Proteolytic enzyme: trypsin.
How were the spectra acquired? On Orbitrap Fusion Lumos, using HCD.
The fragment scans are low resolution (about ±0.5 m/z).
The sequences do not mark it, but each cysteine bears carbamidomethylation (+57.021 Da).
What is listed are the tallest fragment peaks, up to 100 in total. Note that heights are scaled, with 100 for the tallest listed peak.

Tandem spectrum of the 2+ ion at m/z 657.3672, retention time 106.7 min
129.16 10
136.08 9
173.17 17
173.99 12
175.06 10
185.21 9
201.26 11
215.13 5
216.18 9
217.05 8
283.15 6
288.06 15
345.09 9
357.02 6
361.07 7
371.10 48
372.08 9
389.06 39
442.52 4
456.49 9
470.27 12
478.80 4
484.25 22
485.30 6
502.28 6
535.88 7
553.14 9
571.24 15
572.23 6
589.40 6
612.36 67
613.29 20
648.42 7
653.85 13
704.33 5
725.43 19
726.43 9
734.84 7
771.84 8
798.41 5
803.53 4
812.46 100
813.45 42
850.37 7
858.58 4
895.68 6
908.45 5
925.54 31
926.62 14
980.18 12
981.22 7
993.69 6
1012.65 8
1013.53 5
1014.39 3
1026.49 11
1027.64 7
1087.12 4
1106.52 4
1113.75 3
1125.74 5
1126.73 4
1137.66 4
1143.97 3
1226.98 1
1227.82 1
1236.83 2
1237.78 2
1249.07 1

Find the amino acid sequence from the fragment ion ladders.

The 2+ precursor at m/z 657.3672 corresponds to a neutral mass of 1312.720 Da.

Start at 19.018 (water plus a proton) and follow the y series from the C-terminus:
y1 175.06: +156.04 = R
y ion 612.36: +437.30 = an open gap
y ion 725.43: +113.07 = L/I
y ion 812.46: +87.03 = S
y ion 925.54: +113.08 = L/I
MH+ minus the last y ion: 388.19 = an open gap

b series from the N-terminal end, starting value H+ (1.007):
b ion 173.99: +172.98 = an open gap
b ion 288.06: +114.07 = N
b ion 389.06: +101.00 = T
b ion 502.28: +113.22 = L/I
b ion 1026.49: +524.21 = an open gap
From the final b ion to the whole peptide (MH+ minus water): 269.23 = tentatively L/I + R, order unknown

Joining the ladders at b 1026.49 and y 612.36: 324.12 = an open gap
Joining the ladders at b 1026.49 and y 175.06: 113.18 = L/I

Reading, N- to C-terminus: <gap 172.98>NTLSL<gap 324.12>LR (unresolved stretches are given as masses). L = Leu or Ile.

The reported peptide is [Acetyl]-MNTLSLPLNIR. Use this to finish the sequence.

172.98 = [Acetyl]-M (calculated 173.051)
324.12 = PLN (calculated 324.180)
Its calculated mass is 1312.717 Da, and the precursor gives 1312.720.

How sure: 99%
What each peak is: {"b1": 173.99, "y1": 175.06, "b2": 288.06, "a3": 361.07, "b3-H2O": 371.10, "b3": 389.06, "b4-H2O": 484.25, "b4": 502.28, "b5-H2O": 571.24, "y5": 612.36, "y5+i": 613.29, "precursor-H2O^2": 648.42, "y6": 725.43, "y6+i": 726.43, "y7": 812.46, "y7+i": 813.45, "y8-NH3": 908.45, "y8": 925.54, "y8+i": 926.62, "b9": 1026.49, "b9+i": 1027.64}